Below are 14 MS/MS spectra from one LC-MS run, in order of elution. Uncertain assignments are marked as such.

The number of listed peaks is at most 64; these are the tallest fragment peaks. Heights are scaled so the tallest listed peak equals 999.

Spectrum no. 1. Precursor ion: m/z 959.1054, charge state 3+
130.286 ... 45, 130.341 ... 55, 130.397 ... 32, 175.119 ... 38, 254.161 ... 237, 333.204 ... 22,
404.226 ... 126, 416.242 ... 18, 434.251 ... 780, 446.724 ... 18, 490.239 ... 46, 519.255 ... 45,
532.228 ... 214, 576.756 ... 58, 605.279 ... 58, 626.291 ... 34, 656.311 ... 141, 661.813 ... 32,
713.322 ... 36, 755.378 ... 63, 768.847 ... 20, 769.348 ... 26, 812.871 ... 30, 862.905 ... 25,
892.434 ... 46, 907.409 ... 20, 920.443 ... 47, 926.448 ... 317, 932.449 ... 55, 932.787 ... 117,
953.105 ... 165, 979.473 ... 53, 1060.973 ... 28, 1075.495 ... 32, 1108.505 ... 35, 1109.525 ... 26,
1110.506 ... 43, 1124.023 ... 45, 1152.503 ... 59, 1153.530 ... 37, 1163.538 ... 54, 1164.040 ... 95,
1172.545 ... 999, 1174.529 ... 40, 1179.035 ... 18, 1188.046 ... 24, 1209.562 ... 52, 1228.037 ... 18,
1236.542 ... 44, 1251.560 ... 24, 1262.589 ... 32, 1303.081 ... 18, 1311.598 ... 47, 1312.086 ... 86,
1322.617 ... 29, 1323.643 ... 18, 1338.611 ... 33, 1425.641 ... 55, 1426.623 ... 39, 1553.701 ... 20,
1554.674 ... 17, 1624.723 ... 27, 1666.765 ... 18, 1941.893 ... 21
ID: RPPT(+79.97)PPPAEEVAQSETESHVHDSAAR (prob. 95%)
Modifications: phosphorylation on T4
Theoretical neutral mass: 2874.2934 Da
Precursor error: +0.3 ppm
Measured neutral mass: 2874.294 Da
Labelled peaks: y1 = 175.119, y4 = 404.226, y5 = 519.255, y6 = 656.311, y7 = 755.378, y8 = 892.434, y8++ = 446.724, y9 = 979.473, y9++ = 490.239, y10 = 1108.505, y11 = 1209.562, y11++ = 605.279, y12 = 1338.611, y13 = 1425.641, y13++ = 713.322, y14 = 1553.701, y15 = 1624.723, y15++ = 812.871, y20++ = 1075.495, y21++ = 1124.023, y22++ = 1172.545, y24++ = 1311.598, b2 = 254.161, b4 = 532.228, b10 = 1152.503, b10++ = 576.756, b11 = 1251.560, b11++ = 626.291, b12 = 1322.617, b12++ = 661.813, b14++ = 769.348, b15 = 1666.765, b19++ = 1060.973, b20++ = 1110.506, b21++ = 1179.035, b22++ = 1236.542, y14-NH3++ = 768.847, y22-H2O++ = 1163.538, y22-NH3++ = 1164.040, y24-H3PO4++ = 1262.589, y24-NH3++ = 1303.081, b3-H2O = 333.204, b4-H3PO4 = 434.251, b22-NH3++ = 1228.037, p-H3PO4+++ = 926.448, p-H2O+++ = 953.105

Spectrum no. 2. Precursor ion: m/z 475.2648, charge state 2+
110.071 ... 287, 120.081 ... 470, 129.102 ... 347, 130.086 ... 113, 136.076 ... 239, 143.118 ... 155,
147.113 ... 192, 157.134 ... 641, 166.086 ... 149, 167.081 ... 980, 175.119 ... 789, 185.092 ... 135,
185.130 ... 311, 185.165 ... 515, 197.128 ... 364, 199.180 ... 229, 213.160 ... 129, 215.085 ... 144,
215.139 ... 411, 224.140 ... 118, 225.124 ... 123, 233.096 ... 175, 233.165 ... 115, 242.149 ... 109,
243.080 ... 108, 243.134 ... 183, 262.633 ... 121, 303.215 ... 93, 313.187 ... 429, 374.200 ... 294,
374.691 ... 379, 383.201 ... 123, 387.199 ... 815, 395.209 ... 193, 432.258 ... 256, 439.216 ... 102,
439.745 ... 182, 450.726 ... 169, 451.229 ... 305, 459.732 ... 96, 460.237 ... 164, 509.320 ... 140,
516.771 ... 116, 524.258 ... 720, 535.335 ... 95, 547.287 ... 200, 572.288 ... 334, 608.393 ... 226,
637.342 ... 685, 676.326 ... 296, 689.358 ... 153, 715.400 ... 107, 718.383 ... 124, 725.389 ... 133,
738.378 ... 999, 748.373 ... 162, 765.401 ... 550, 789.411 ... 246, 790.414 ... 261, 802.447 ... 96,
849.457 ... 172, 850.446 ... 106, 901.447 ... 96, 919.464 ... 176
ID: ALQLHPDR (prob. 99%)
Modifications: none
Theoretical neutral mass: 948.5141 Da
Precursor error: +1.0 ppm
Measured neutral mass: 948.515 Da
Labelled peaks: y1 = 175.119, y3 = 387.199, y4 = 524.258, y4++ = 262.633, y5 = 637.342, y6 = 765.401, y6++ = 383.201, y7++ = 439.745, b2 = 185.130, b3 = 313.187, y6-NH3 = 748.373, y6-H2O++ = 374.200, y6-NH3++ = 374.691, a2 = 157.134, H immonium = 110.071

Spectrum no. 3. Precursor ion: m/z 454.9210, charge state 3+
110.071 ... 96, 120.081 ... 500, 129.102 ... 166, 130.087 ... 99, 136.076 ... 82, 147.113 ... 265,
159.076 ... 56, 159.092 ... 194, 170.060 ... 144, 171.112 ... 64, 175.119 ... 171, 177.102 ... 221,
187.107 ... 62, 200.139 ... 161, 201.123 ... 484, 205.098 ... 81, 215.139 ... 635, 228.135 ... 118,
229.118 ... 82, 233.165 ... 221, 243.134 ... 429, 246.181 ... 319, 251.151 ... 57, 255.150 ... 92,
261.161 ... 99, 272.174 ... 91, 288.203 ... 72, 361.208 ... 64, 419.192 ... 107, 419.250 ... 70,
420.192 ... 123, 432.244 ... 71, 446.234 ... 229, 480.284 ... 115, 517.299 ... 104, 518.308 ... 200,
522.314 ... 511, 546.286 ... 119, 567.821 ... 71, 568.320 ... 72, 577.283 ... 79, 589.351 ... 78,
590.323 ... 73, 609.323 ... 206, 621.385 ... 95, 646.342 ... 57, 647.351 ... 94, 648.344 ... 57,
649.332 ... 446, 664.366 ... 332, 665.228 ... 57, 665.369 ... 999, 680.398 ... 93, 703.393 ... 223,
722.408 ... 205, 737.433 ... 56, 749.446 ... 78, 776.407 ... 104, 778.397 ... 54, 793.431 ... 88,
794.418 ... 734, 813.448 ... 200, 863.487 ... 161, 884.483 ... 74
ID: VQLHAPGLEELR as its M+1 isotope (prob. 70%); alternatively something unlisted (prob. 30%)
Measured neutral mass: 1361.741 Da (M+1 peak)
Labelled peaks: y1 = 175.119, y2 = 288.203, y4 = 546.286, y7 = 813.448, y8 = 884.483, y10++ = 567.821, b2 = 228.135, b7 = 703.393, a2 = 200.139, H immonium = 110.071, y10++ isotope = 568.320

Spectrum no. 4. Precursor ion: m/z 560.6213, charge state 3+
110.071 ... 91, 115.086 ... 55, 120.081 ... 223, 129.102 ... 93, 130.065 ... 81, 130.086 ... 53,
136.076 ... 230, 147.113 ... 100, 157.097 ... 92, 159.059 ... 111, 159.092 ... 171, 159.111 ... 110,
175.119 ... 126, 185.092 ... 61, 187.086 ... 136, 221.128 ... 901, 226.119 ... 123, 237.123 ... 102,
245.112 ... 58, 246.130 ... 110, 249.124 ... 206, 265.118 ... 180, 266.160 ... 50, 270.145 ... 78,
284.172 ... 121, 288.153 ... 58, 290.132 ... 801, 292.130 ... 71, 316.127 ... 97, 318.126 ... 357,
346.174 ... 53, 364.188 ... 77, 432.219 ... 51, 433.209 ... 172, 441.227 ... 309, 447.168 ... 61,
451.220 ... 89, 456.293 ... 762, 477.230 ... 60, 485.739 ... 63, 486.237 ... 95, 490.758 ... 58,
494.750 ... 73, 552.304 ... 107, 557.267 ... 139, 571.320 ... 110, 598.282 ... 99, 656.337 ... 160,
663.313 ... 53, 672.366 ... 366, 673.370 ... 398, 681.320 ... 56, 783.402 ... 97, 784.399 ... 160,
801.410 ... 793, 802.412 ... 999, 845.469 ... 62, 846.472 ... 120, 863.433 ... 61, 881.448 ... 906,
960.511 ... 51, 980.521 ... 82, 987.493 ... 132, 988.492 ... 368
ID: TFSVTYVPQVTGDHK as its M+1 isotope (prob. 99%)
Modifications: none
Theoretical neutral mass: 1677.8362 Da
Measured neutral mass: 1678.842 Da (M+1 peak)
Labelled peaks: y1 = 147.113, y2 = 284.172, y5 = 557.267, y6 = 656.337, y7 = 784.399, y8 = 881.448, y8++ = 441.227, y9 = 980.521, y9++ = 490.758, b2 = 249.124, y1-H2O = 129.102, y1-NH3 = 130.086, y2-H2O = 266.160, y8-H2O = 863.433, y8-H2O++ = 432.219, b6-H2O = 681.320, a2 = 221.128, int SVT-H2O = 270.145, int SVT = 288.153, int VTY-H2O = 346.174, int VTY = 364.188, int SVTY = 451.220, int PQVTGD = 598.282, H immonium = 110.071, F immonium = 120.081, Y immonium = 136.076

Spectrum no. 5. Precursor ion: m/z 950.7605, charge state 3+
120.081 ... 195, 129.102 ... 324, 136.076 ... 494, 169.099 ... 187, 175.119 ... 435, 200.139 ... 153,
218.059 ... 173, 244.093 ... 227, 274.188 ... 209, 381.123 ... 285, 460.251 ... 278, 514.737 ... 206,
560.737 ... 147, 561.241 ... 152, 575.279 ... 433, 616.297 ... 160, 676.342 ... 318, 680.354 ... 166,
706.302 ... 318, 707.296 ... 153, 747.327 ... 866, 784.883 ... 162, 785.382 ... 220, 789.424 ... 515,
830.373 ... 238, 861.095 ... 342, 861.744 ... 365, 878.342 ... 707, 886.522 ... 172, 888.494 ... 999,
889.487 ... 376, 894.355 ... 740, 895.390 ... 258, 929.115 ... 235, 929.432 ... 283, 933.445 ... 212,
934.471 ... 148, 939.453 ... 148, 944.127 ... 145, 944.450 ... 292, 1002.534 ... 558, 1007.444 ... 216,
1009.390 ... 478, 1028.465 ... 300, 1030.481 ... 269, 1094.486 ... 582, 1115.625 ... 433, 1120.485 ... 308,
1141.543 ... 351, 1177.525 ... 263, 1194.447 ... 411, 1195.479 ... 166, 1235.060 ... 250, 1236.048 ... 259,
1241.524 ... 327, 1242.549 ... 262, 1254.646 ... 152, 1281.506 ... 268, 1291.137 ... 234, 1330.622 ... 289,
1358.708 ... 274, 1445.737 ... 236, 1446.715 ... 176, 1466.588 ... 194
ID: AASEKEPWEILENASGQMGN(+0.98)GGEC(+57.02)QR as its M+1 isotope (prob. 85%); alternatively something unlisted (prob. 15%)
Modifications: deamidation on N20 and carbamidomethylation on C24
Theoretical neutral mass: 2848.2392 Da
Measured neutral mass: 2849.260 Da (M+1 peak)
Labelled peaks: y1 = 175.119, y6 = 706.302, y8 = 878.342, y9 = 1009.390, y11 = 1194.447, y12 = 1281.506, y14 = 1466.588, b6 = 616.297, b9 = 1028.465, b9++ = 514.737, b10 = 1141.543, b11 = 1254.646, b14++ = 784.883, b22-H2O++ = 1120.485, int GGE = 244.093, b14++ isotope = 785.382

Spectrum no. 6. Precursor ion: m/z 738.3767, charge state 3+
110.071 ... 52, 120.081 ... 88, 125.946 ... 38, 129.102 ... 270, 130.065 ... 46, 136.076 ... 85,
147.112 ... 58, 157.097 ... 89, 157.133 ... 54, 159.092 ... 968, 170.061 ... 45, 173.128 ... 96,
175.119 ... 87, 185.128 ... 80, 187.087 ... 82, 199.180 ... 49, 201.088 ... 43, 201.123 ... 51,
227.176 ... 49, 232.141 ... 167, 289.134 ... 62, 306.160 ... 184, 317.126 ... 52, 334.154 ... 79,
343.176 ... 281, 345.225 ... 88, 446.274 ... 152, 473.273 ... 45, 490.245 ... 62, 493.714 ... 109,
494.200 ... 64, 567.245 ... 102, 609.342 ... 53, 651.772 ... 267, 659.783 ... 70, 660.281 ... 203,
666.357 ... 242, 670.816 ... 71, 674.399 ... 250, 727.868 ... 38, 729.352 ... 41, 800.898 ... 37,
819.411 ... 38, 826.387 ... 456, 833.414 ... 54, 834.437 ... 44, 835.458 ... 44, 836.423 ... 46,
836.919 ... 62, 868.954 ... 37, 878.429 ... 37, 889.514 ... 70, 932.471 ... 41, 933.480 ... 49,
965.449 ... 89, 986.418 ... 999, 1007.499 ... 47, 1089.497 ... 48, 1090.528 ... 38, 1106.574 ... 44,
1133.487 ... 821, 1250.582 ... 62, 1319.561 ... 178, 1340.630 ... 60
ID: LAAEGVAFIGPDTHAIQAMGDK as its M+1 isotope (prob. 60%); alternatively something unlisted (prob. 40%)
Measured neutral mass: 2212.108 Da (M+1 peak)
Labelled peaks: y1 = 147.112, y8 = 833.414, y13 = 1340.630, y13++ = 670.816, y15++ = 800.898, y16++ = 836.423, b2 = 185.128, y1-H2O = 129.102, a2 = 157.133, H immonium = 110.071, F immonium = 120.081, y16++ isotope = 836.919

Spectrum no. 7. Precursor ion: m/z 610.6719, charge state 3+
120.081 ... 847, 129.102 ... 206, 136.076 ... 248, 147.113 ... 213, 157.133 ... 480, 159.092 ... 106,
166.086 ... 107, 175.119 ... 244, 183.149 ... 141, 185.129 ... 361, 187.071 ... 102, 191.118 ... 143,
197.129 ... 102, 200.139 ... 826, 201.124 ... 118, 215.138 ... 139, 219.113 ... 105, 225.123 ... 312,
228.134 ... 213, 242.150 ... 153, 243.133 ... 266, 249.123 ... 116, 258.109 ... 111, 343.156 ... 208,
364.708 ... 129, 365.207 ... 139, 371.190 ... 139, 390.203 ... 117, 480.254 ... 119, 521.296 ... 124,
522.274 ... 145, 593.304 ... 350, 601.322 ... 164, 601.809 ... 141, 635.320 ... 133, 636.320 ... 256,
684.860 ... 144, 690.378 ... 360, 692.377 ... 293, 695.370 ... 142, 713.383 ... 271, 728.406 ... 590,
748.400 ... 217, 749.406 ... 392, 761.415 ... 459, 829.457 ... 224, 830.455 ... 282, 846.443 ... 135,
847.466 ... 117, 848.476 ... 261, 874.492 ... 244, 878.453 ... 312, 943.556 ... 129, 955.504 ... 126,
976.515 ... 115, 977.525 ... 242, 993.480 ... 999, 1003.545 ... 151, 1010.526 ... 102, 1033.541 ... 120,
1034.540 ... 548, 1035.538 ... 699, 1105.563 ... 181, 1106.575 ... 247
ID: QIQTLEIELASQQSLK as its M+1 isotope (prob. 90%)
Modifications: none
Theoretical neutral mass: 1827.9942 Da
Measured neutral mass: 1828.994 Da (M+1 peak)
Labelled peaks: y1 = 147.113, y6 = 690.378, y7 = 761.415, y8 = 874.492, y9 = 1003.545, b2 = 242.150, b6 = 713.383, b8 = 955.504, y1-H2O = 129.102, b2-NH3 = 225.123, b6-H2O = 695.370

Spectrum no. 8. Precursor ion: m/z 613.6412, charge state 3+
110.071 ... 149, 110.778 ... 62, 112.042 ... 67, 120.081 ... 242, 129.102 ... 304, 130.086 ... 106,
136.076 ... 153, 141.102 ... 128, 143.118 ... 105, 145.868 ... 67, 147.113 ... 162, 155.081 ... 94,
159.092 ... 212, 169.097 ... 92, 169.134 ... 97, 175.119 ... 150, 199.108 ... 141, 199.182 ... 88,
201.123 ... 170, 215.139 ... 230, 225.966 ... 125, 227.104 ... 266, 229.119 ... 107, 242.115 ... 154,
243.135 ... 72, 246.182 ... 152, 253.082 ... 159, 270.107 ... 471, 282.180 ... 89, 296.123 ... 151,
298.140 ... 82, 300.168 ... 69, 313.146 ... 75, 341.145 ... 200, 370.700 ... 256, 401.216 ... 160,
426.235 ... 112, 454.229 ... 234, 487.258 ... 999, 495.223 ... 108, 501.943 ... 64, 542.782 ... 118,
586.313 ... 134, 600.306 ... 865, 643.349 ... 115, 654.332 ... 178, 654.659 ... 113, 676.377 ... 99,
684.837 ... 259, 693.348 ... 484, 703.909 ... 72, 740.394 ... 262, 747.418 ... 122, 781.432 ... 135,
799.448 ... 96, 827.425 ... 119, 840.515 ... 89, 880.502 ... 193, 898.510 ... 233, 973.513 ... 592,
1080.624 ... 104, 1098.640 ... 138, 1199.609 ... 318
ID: (+57.02)-DPALWPEPEAFKPER (prob. 55%); alternatively D(+57.02)PALWPEPEAFKPER (prob. 10%); alternatively something unlisted (prob. 35%)
The fragments leave the site open.
Measured neutral mass: 1837.902 Da
Labelled peaks (top candidate): y1 = 175.119, y3 = 401.216, y5 = 676.377, y6 = 747.418, y8 = 973.513, y8++ = 487.258, y10 = 1199.609, y10++ = 600.306, y11++ = 693.348, b2 = 270.107, b3 = 341.145, b4 = 454.229, y9-H2O++ = 542.782, y11-NH3++ = 684.837, a2 = 242.115, a3 = 313.146, a4 = 426.235, int PA-CO = 141.102, int PA = 169.097, int PE-CO = 199.108, int PE = 227.104, int PAL = 282.180, int PEA = 298.140, int LW = 300.168, F immonium = 120.081, W immonium = 159.092

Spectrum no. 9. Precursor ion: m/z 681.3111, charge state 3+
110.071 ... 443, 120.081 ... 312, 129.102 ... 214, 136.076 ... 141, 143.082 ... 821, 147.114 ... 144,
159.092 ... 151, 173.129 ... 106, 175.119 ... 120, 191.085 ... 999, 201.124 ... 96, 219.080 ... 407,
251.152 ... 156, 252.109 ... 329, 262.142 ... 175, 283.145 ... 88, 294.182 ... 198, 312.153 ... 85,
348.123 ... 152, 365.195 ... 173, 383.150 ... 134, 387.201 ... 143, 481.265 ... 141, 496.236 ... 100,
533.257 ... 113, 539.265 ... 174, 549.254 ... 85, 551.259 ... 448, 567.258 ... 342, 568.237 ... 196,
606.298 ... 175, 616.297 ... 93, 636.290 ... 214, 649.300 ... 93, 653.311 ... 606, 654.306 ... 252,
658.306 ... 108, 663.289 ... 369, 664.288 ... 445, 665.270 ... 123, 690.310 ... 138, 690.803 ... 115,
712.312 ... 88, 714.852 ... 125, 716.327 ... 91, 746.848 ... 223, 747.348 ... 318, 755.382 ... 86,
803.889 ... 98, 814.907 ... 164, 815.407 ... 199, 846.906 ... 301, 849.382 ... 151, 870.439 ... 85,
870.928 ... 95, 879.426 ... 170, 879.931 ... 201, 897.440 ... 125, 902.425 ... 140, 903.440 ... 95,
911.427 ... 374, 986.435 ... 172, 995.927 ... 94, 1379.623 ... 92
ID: SMESLIM(+15.99)VFHHYASEDK as its M+2 isotope (prob. 99%)
Modifications: oxidation on M7
Theoretical neutral mass: 2038.9128 Da
Measured neutral mass: 2040.911 Da (M+2 peak)
Labelled peaks: y1 = 147.114, y2 = 262.142, y5 = 549.254, y6 = 712.312, y7 = 849.382, y8 = 986.435, y9++ = 567.258, y11 = 1379.623, y11++ = 690.310, y12++ = 746.848, y14++ = 846.906, y15++ = 911.427, b2 = 219.080, b3 = 348.123, y1-H2O = 129.102, y11-CH4SO++ = 658.306, y12-CH4SO++ = 714.852, y14-CH4SO++ = 814.907, y15-CH4SO++ = 879.426, y15-H2O++ = 902.425, a2 = 191.085, H immonium = 110.071, F immonium = 120.081, Y immonium = 136.076, y12++ isotope = 747.348, y14-CH4SO++ isotope = 815.407, y15-CH4SO++ isotope = 879.931

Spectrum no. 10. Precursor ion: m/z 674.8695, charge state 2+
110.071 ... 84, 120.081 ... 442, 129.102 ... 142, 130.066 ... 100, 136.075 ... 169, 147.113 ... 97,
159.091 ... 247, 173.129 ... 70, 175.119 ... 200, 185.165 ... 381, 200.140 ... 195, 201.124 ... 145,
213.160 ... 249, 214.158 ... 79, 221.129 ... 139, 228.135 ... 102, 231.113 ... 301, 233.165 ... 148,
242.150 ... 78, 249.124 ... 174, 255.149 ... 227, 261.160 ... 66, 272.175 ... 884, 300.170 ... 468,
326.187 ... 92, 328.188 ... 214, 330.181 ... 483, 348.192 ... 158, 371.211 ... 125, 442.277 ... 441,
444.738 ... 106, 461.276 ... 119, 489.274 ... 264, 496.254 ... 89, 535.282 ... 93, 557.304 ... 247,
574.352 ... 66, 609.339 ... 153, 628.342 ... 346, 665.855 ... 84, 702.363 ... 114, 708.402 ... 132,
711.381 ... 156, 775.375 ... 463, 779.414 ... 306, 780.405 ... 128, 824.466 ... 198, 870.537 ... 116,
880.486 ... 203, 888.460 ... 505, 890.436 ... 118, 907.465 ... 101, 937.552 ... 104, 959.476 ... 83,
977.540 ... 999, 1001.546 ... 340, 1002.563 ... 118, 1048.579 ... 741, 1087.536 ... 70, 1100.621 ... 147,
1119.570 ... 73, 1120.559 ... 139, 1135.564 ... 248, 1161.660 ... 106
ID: FTVLLM(+15.99)AN(+0.98)GPLR (prob. 98%)
Modifications: oxidation on M6 and deamidation on N8
Theoretical neutral mass: 1347.7221 Da
Precursor error: +1.8 ppm
Measured neutral mass: 1347.724 Da
Labelled peaks: y1 = 175.119, y4 = 442.277, y5 = 557.304, y6 = 628.342, y7 = 775.375, y8 = 888.460, y8++ = 444.738, y9 = 1001.546, y10 = 1100.621, b2 = 249.124, b3 = 348.192, b4 = 461.276, b8 = 907.465, y7-CH4SO = 711.381, y8-CH4SO = 824.466, y9-CH4SO = 937.552, b2-H2O = 231.113, b3-H2O = 330.181, b8-NH3 = 890.436, a2 = 221.129, F immonium = 120.081

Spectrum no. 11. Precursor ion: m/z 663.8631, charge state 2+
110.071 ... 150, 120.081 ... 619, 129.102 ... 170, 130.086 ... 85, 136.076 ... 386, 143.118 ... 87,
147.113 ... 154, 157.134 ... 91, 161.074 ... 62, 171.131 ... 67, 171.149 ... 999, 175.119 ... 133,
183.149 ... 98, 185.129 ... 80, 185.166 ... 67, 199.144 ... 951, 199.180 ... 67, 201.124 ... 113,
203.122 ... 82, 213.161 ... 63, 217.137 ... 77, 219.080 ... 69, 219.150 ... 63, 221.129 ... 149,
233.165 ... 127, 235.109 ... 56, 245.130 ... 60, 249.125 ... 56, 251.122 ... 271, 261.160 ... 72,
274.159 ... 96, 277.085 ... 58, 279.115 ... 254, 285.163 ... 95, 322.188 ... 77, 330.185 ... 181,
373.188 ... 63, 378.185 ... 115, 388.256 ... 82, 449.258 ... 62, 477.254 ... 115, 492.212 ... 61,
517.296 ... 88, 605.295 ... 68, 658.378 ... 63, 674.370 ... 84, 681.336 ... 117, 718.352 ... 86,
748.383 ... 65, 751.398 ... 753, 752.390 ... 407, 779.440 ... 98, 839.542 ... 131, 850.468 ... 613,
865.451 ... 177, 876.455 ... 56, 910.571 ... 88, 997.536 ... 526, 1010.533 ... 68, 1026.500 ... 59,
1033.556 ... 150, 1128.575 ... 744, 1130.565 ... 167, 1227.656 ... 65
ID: VVMFVSFEQIK (prob. 99%)
Modifications: none
Theoretical neutral mass: 1325.7053 Da
Precursor error: +4.7 ppm
Measured neutral mass: 1325.712 Da
Labelled peaks: y1 = 147.113, y3 = 388.256, y4 = 517.296, y6 = 751.398, y7 = 850.468, y8 = 997.536, y9 = 1128.575, y10 = 1227.656, b2 = 199.144, b3 = 330.185, b4 = 477.254, y1-H2O = 129.102, y1-NH3 = 130.086, a2 = 171.149, a4 = 449.258, int SF = 235.109, int MF-CO = 251.122, int MF = 279.115, int VMF = 378.185, int SFEQ = 492.212, F immonium = 120.081

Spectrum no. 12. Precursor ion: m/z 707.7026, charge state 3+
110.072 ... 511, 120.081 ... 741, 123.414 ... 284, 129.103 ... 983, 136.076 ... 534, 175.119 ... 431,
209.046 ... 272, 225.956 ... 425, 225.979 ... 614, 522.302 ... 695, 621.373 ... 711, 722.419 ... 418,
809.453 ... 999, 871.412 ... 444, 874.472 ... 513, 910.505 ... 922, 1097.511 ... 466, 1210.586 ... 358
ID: DKDGNILDPEITSTVSLFR as its M+1 isotope (prob. 90%)
Modifications: none
Theoretical neutral mass: 2119.0797 Da
Measured neutral mass: 2120.086 Da (M+1 peak)
Labelled peaks: y1 = 175.119, y4 = 522.302, y5 = 621.373, y6 = 722.419, y7 = 809.453, y8 = 910.505, b8 = 871.412, b10 = 1097.511, b11 = 1210.586, F immonium = 120.081

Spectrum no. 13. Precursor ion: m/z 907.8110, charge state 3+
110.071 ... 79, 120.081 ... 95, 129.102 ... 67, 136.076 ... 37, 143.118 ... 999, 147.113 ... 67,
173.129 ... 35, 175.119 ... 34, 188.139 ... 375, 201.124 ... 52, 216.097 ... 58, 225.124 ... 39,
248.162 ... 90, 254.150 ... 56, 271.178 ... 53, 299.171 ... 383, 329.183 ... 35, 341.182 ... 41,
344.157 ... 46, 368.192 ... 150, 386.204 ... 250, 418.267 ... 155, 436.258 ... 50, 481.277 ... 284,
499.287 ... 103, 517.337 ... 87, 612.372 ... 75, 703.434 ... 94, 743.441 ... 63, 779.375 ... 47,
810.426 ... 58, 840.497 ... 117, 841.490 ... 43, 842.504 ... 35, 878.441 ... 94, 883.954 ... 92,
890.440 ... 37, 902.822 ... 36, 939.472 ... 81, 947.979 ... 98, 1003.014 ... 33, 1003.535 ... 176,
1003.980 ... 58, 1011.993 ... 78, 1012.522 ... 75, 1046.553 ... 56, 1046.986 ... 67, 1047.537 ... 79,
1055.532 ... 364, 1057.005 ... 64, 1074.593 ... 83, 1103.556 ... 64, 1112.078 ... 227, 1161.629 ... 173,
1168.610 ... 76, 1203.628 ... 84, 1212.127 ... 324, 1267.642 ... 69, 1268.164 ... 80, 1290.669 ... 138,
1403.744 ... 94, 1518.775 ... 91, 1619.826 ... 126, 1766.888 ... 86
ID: (+57.02)-LQSLLSQQFTDLESAYHSVVGLTK (prob. 65%); alternatively something unlisted (prob. 35%)
Measured neutral mass: 2720.411 Da
Labelled peaks: y1 = 147.113, y2 = 248.162, y4 = 418.267, y5 = 517.337, y7 = 703.434, y8 = 840.497, y10 = 1074.593, y11 = 1161.629, y12 = 1290.669, y13 = 1403.744, y14 = 1518.775, y15 = 1619.826, y15++ = 810.426, y16 = 1766.888, y16++ = 883.954, y17++ = 947.979, y19++ = 1055.532, y20++ = 1112.078, y21++ = 1168.610, y22++ = 1212.127, b2 = 299.171, b3 = 386.204, b4 = 499.287, b5 = 612.372, b10 = 1203.628, y1-H2O = 129.102, y4-NH3++ = 201.124, y17-NH3++ = 939.472, y18-H2O++ = 1003.014, y20-NH3++ = 1103.556, y23-NH3++ = 1267.642, b3-H2O = 368.192, b4-H2O = 481.277, a1 = 143.118, a2 = 271.178, int QS = 216.097, int QSL = 329.183, int SQQ = 344.157, H immonium = 110.071, F immonium = 120.081, Y immonium = 136.076

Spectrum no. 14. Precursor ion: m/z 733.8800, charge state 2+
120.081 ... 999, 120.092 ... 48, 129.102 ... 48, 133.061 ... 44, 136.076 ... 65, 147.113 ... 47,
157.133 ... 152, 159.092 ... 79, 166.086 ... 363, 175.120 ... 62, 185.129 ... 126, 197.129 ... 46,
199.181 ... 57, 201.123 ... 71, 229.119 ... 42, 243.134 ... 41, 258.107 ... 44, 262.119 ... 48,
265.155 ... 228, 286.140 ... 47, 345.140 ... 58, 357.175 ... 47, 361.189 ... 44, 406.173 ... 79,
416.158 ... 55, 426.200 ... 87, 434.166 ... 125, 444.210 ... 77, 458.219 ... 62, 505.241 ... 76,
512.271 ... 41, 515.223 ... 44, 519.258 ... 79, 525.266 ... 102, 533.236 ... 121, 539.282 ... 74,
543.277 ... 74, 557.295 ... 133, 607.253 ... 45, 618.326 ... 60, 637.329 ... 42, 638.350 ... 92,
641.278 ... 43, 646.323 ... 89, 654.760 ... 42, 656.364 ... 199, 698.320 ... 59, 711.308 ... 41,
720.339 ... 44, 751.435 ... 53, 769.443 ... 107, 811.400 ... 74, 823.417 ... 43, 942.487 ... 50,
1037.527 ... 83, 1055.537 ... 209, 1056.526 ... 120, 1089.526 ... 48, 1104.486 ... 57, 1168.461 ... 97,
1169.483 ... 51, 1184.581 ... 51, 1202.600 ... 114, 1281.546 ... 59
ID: LSAGEVVIGDGGFVF (prob. 99%)
Modifications: none
Theoretical neutral mass: 1465.7453 Da
Precursor error: +0.1 ppm
Measured neutral mass: 1465.745 Da
Labelled peaks: y1 = 166.086, y2 = 265.155, y7 = 698.320, y8 = 811.400, b2 = 201.123, b5 = 458.219, b6 = 557.295, b7 = 656.364, b8 = 769.443, b12 = 1055.537, b13 = 1202.600, b6-H2O = 539.282, b7-H2O = 638.350, b8-H2O = 751.435, b12-H2O = 1037.527, b13-H2O = 1184.581, int EV = 229.119, int AGE = 258.107, int GGF = 262.119, int GEV = 286.140, int SAGE = 345.140, int AGEV = 357.175, int GGFV = 361.189, F immonium = 120.081

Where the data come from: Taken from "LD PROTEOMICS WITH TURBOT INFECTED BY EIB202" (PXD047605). Species: Scophthalmus maximus. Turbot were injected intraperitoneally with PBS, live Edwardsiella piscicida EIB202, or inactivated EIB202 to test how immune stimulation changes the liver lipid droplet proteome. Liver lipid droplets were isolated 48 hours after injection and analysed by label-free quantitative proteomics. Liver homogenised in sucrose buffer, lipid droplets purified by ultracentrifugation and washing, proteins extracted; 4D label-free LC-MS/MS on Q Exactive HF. Sample conditions: material: liver lipid droplets; time: 48 hours post-injection; treatment: PBS injection (control). Digestion: trypsin. Peptides were fragmented with HCD and the spectra were recorded on Q Exactive HF.